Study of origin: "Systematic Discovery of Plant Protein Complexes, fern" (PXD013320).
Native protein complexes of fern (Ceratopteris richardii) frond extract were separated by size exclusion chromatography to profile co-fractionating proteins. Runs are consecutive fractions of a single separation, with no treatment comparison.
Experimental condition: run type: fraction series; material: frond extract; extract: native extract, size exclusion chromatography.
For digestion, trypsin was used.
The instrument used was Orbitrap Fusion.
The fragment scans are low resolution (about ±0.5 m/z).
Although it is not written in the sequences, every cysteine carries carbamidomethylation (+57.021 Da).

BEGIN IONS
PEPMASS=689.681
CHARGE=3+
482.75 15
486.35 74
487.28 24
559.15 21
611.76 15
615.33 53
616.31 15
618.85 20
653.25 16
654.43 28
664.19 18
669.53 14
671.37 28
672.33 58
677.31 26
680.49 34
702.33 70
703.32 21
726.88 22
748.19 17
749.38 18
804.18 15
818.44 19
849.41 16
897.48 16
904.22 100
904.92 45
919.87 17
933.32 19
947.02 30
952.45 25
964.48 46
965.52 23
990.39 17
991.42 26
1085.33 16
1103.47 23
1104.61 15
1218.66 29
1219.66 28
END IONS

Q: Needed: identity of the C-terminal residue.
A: Arginine (R)

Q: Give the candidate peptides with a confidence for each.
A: VEIESLFDGIDFSEPLTR (prob. 0.99)

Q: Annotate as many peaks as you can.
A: y4 486.35; y6 702.33; y5 615.33; y8 964.48; b17(2+) 947.02; b11 1218.66; b6 671.37; b11 M+1 1219.66; y4 M+1 487.28; b10 1103.47; y8 M+1 965.52; b13(2+) 726.88; y6 M+1 703.32; b8 933.32; b7 818.44; b9 990.39; y16(2+) 919.87; y7 849.41; y8(2+) 482.75; y5 M+1 616.31; b10 M+1 1104.61

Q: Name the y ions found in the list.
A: y4, y5, y6, y7, y8 and y16.

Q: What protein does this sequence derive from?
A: Luminal-binding protein 5 (KP509_32G054900, A0A8T2QVH8), residues 329 to 346.

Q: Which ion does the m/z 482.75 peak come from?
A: The ion observed at m/z 482.75 is y8(2+). It represents the last 8 residues (DFSEPLTR), charge 2+.

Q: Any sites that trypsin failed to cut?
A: Count: 0.